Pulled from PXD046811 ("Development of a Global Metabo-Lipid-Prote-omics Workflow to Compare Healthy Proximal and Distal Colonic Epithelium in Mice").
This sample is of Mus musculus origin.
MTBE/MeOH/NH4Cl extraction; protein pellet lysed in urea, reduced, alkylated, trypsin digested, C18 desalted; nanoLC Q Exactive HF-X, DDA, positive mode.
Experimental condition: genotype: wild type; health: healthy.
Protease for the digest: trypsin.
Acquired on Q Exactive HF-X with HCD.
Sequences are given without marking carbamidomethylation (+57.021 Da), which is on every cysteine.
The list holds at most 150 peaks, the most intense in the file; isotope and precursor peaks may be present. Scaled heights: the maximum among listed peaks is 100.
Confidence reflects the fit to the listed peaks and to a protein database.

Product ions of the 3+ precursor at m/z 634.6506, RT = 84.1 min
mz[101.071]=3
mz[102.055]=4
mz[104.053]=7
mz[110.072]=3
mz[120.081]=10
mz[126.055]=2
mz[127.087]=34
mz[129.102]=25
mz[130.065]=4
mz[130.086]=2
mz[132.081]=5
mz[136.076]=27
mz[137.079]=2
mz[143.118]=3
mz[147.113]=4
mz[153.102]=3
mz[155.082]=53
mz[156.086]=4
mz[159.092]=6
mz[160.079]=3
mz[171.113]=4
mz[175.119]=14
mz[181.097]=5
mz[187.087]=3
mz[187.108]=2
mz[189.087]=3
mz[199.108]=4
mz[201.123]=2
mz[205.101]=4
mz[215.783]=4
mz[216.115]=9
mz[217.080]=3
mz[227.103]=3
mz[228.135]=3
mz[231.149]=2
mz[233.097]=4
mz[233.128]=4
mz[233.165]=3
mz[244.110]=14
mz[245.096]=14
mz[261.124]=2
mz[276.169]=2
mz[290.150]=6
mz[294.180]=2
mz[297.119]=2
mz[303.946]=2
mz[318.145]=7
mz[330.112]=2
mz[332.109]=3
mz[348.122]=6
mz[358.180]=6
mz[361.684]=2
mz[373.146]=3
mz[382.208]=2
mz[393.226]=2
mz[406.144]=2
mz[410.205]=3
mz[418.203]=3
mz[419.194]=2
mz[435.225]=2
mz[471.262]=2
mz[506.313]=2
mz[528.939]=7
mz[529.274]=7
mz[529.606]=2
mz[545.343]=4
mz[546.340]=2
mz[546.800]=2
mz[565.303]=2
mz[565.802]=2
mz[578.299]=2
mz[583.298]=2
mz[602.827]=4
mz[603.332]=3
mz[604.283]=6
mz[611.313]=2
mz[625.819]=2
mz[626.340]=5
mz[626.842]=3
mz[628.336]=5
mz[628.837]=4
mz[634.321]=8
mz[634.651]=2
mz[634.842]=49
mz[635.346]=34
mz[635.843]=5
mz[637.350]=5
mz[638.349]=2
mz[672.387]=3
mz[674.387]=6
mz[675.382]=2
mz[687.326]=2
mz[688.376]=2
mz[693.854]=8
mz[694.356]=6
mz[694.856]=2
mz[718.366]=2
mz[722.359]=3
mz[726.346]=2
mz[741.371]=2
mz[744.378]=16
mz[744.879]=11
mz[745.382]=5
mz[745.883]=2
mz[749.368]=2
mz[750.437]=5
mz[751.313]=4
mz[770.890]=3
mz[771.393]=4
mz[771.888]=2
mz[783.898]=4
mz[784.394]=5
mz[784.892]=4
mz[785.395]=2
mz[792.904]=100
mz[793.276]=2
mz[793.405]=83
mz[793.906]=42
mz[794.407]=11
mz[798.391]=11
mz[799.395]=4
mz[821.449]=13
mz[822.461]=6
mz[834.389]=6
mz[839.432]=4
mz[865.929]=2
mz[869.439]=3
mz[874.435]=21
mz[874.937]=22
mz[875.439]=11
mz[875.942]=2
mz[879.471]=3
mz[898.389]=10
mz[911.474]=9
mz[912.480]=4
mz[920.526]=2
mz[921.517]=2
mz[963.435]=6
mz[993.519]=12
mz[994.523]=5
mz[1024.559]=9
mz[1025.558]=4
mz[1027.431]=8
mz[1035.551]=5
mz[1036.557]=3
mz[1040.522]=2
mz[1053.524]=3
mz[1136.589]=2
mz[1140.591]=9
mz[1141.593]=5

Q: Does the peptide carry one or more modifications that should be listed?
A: None.

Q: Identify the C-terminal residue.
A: R, arginine.

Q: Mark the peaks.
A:
* 175.119 = y1 +R
* 672.387 = y5
* 546.800 = y8++ +TYR
* 628.336 = y9++ +Y
* 693.854 = y10++ +M
* 744.378 = y11++ +T
* 792.904 = y12++ +P
* 528.939 = y12+++
* 874.435 = y13++ +Y
* 155.082 = b2 +GP
* 318.145 = b3 +Y
* 783.898 = y12-H2O++
* 784.394 = y12-NH3++
* 865.929 = y13-NH3++
* 127.087 = a2
* 290.150 = a3
* 634.651 = p+++
* 171.113 = internal-PT-CO
* 181.097 = internal-PT-H2O
* 199.108 = internal-PT
* 233.128 = internal-PY-CO
* 261.124 = internal-PY
* 104.053 = imm. M
* 136.076 = imm. Y
* 159.092 = imm. W
* 137.079 = imm. Y iso1
* 156.086 = b2 iso1
* 529.274 = y12+++ iso1
* 529.606 = y12+++ iso2
* 628.837 = y9++ iso1
* 694.356 = y10++ iso1
* 694.856 = y10++ iso2
* 744.879 = y11++ iso1
* 745.382 = y11++ iso2
* 745.883 = y11++ iso3
* 784.892 = y12-NH3++ iso1
* 785.395 = y12-NH3++ iso2
* 793.405 = y12++ iso1
* 793.906 = y12++ iso2
* 794.407 = y12++ iso3
* 874.937 = y13++ iso1
* 875.439 = y13++ iso2
* 875.942 = y13++ iso3

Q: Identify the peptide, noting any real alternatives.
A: GPYPTMYTYRPWTIR
Confidence: very high, 99%
Other contenders: none in contention
Likely interfering peptide: MTDVFEGSIIR/2 at m/z 634.32, with b2 233.097, b3 348.122, y5 545.343, y6 674.387, y7 821.449, y8 920.526, y9 1035.551, y10 1136.589